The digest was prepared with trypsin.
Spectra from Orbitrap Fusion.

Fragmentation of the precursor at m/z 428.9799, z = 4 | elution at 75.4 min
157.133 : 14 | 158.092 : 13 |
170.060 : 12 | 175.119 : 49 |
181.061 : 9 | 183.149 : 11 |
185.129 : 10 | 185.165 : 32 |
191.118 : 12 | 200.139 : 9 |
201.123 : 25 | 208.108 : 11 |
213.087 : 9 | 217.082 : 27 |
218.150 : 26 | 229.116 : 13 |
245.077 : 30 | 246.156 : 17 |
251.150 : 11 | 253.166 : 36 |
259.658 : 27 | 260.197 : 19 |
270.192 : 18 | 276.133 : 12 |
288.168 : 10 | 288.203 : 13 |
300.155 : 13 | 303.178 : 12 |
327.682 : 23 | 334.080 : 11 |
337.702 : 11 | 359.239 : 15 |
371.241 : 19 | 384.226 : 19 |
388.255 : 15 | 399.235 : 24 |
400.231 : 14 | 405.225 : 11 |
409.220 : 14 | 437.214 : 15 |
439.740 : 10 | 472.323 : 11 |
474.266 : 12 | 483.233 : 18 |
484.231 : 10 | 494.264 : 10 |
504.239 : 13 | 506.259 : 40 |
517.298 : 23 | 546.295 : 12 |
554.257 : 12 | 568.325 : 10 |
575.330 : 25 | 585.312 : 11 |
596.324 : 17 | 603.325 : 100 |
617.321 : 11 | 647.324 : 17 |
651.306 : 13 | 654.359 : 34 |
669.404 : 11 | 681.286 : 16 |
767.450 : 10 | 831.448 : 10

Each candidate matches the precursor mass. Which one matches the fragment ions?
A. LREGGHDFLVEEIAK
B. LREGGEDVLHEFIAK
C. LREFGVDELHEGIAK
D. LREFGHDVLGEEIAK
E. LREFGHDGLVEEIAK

C; LREFGVDELHEGIAK. b and y ions matched to peaks: 3 for A, 3 for B, 10 for C, 5 for D and 5 for E.

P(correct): 99%
Matched peaks: 157.133 (internal IA-CO), 185.129 (internal IA), 191.118 (b3-H2O++), 200.139 (y2-H2O), 201.123 (y2-NH3), 217.082 (internal DE-CO), 218.150 (y2), 245.077 (internal DE), 251.150 (internal LH), 253.166 (b2-NH3), 270.192 (b2), 300.155 (internal EGI), 327.682 (y6++), 371.241 (a3), 384.226 (y7++), 388.255 (y4), 399.235 (b3), 437.214 (internal LHEG), 439.740 (y8-H2O++), 506.259 (y9++), 517.298 (y5), 575.330 (a5), 585.312 (b5-H2O), 603.325 (b5), 654.359 (y6)